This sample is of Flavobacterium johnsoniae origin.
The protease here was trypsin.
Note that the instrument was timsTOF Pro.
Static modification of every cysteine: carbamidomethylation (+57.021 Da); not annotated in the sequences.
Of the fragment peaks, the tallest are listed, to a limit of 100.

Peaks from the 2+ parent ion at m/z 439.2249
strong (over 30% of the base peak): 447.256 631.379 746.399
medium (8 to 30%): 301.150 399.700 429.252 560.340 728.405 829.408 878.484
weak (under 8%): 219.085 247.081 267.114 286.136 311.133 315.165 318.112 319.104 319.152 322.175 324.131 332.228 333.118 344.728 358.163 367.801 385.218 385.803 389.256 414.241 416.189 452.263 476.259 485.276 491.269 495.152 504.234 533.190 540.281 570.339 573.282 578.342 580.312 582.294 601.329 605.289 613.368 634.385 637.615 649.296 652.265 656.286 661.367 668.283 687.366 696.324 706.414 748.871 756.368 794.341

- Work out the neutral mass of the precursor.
  The expression (m/z − 1.00728) × 2 evaluates to 876.435 Da.

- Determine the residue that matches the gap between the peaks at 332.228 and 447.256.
  Gap 115.028: aspartate (D), residue mass 115.027.

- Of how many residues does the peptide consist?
  8 residues.

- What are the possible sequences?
  MDAIDGKK
How sure: secure, 99%

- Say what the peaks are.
  m/z 301.150: internal DGK
m/z 318.112: b3
m/z 332.228: y3
m/z 429.252: y4-H2O
m/z 447.256: y4
m/z 560.340: y5
m/z 613.368: y6-H2O
m/z 631.379: y6
m/z 746.399: y7

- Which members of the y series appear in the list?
  y3, y4, y5, y6 and y7.

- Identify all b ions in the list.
  b3.